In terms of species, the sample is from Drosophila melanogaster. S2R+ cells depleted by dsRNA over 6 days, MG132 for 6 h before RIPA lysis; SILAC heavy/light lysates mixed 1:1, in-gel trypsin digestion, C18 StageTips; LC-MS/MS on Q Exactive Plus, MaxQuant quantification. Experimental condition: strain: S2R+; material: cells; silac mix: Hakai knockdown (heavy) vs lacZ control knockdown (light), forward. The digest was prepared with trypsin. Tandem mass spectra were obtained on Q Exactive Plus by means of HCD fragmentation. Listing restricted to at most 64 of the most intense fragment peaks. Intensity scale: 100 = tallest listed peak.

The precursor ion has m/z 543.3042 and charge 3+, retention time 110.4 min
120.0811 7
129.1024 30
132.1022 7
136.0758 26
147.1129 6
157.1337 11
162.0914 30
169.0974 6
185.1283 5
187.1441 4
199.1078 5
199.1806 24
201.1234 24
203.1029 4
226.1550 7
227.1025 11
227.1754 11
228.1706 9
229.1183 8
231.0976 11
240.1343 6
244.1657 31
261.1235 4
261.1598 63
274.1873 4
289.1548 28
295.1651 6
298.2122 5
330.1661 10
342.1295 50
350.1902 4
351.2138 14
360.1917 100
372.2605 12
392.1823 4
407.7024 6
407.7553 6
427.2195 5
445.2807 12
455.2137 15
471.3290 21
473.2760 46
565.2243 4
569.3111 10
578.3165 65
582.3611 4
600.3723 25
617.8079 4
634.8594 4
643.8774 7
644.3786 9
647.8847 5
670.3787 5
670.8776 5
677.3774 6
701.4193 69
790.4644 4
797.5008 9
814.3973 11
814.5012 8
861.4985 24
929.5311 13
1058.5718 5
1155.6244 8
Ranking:
  (+26.02)-VYALPEDITEVKPK	fairly confident, 90%
Mods: an acetaldehyde adduct on the N-terminus | Backbone bonds with an ion: 12 of 13 | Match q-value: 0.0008 | Order taken from the database: V1-Y2
Annotated peaks:
  147.1129 y1
  244.1657 y2
  372.2605 y3
  471.3290 y4
  600.3723 y5
  701.4193 y6
  351.2138 y6++
  814.5012 y7
  407.7553 y7++
  929.5311 y8
  1058.5718 y9
  1155.6244 y10
  578.3165 y10++
  634.8594 y11++
  670.3787 y12++
  289.1548 b2
  360.1917 b3
  473.2760 b4
  814.3973 b7
  129.1024 y1-H2O
  226.1550 y2-H2O
  582.3611 y5-H2O
  569.3111 y10-H2O++
  261.1598 a2
  445.2807 a4
  157.1337 internal AL-CO
  185.1283 internal AL
  199.1078 internal PE-CO
  201.1234 internal DI-CO
  203.1029 internal TE-CO
  227.1025 internal PE
  228.1706 internal VK
  229.1183 internal DI
  231.0976 internal TE
  330.1661 internal DIT
  342.1295 internal PED
  455.2137 internal LPED
  136.0758 immonium Y
  670.8776 y12++ iso1